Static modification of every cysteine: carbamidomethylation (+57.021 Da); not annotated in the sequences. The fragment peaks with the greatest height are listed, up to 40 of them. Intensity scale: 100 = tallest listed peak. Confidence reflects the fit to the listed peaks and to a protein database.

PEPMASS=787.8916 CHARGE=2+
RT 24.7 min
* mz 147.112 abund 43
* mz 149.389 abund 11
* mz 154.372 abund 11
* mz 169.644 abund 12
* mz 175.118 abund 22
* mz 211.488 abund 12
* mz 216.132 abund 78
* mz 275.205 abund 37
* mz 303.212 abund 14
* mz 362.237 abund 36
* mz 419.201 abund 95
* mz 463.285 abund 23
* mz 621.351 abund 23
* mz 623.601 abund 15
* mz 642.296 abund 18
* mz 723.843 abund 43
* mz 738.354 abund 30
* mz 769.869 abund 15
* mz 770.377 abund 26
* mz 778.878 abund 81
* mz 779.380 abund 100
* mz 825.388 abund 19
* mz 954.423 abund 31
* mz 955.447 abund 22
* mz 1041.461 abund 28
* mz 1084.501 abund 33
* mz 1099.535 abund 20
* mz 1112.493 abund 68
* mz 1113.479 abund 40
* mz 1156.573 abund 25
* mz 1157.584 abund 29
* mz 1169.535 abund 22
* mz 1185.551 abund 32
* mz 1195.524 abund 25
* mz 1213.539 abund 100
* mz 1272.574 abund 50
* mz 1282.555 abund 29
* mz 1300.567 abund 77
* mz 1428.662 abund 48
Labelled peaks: y1 +K = 147.112, y2 +K = 275.205, y3 +S = 362.237, y4 +T = 463.285, y6 +SA = 621.351, y11 = 1156.573, b3 +RFD = 419.201, b6 +GYV = 738.354, b7 +S = 825.388, b8 +E = 954.423, b9 +S = 1041.461, b10 +A = 1112.493, b11 +T = 1213.539, b12 +S = 1300.567, b13 +K = 1428.662, b11-H2O = 1195.524, b12-H2O = 1282.555, a10 = 1084.501, a11 = 1185.551, a12 = 1272.574, p-H2O²⁺ = 778.878, p-NH3²⁺ = 779.380, SK internal = 216.132, y11 iso1 = 1157.584
What it could be:
- RFDGYVSESATSKK (high)
Elemental formula: C68H107N19O24
Calculated mass: 1573.7736 Da
Matched intensity: 79%
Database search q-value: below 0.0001
Protein match: Long-chain fatty acid transport protein 1 (SLC27A1, Q6PCB7)
Location: 462-475
Observed mass: 1573.769 Da
Residues whose order the peaks leave open: R1-D3, G4-V6

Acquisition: The sample comes from Homo sapiens. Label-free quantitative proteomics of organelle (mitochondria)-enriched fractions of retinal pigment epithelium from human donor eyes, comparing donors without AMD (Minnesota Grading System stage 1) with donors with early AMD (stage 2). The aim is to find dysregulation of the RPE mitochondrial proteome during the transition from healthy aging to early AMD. Conditions of this sample: material: retinal pigment epithelium, organelle-enriched fraction; clinical group: no AMD (Minnesota Grading System stage 1). Peptides were generated by digestion with trypsin. MS/MS acquired on Orbitrap Fusion Lumos.